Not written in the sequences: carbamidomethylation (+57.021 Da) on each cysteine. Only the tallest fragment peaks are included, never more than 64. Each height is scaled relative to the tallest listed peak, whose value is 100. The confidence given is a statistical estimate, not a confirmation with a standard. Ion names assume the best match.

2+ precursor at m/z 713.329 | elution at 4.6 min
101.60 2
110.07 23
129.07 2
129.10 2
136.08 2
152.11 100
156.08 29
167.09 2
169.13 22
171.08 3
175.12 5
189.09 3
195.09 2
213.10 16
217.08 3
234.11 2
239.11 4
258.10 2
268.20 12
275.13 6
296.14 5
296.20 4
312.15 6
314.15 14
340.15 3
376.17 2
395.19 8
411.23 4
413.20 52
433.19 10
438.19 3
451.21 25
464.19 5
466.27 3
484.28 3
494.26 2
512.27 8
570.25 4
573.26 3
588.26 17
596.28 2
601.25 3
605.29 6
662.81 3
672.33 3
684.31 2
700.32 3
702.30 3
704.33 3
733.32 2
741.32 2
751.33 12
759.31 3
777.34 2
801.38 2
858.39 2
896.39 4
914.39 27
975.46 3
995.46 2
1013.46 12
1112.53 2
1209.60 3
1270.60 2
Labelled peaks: 413.20 b3; 156.08 y1; 914.39 y7; 451.21 y4; 110.07 imm(H); 588.26 y5; 213.10 y2; 314.15 y3; 1013.46 y8; 751.33 y6; 268.20 internal K(cr)V-CO; 433.19 y4-H2O; 512.27 b4; 395.19 b3-H2O; 312.15 internal DK(cr); 275.13 internal HH; 605.29 y9 2+; 464.19 internal YYH; 296.14 y3-H2O; 896.39 y7-H2O; 239.11 internal HT; 411.23 internal DK(cr)V; 570.25 y5-H2O; 296.20 internal K(cr)V; 601.25 internal YYHH; 438.19 internal YHH; 189.09 a2; 975.46 b7; 704.33 precursor-H2O 2+; 662.81 y10 2+; 217.08 b2; 484.28 a4; 376.17 y6 2+; 195.09 y2-H2O; 733.32 y6-H2O; 995.46 y8-H2O; 494.26 b4-H2O; 136.08 imm(Y)
Candidate: TDK(cr)VYYHHTGH (prob. 90%)
Monoisotopic mass: 1424.6473 Da
Explained intensity: 66%
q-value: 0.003
Measured neutral mass: 1424.643 Da
Cleavage: one end was not made by the enzyme

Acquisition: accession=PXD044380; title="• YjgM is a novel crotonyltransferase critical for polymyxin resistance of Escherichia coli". Sample organism: Escherichia coli. Conditions of this sample: material: whole-cell protein; genotype: wild type; extract: crotonyl-lysine peptide enrichment. Digestion enzyme: trypsin. Instrument and fragmentation method: Q Exactive, HCD.